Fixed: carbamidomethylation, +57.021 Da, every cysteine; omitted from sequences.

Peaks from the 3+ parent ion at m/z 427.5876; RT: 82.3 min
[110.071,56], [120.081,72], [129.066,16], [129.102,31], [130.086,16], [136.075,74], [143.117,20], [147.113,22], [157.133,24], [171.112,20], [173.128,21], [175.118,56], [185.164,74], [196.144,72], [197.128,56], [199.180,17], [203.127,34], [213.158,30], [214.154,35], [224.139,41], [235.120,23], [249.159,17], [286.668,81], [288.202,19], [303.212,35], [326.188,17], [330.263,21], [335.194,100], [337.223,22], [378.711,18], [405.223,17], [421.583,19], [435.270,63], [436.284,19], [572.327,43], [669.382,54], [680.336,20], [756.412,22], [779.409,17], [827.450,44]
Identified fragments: 175.118 y1 +R, 288.202 y2 +L, 435.270 y3 +F, 572.327 y4 +H, 286.668 y4 2+, 669.382 y5 +P, 335.194 y5 2+, 756.412 y6 +S, 378.711 y6 2+, 827.450 y7 +A, 405.223 y7-H2O 2+, 224.139 b2-H2O, 337.223 b3-H2O, 214.154 a2, 421.583 precursor-H2O 3+, 143.117 int(VA-CO), 171.112 int(VA), 185.164 int(LV-CO), 213.158 int(LV), 235.120 int(PH), 110.071 immonium H, 120.081 immonium F
Matches:
  QLLVASPHFLR (prob. 99%)
PTMs: none; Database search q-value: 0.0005; Measured neutral mass: 1279.741 Da

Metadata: Digest: trypsin. Acquisition details: instrument Q Exactive, fragmentation HCD.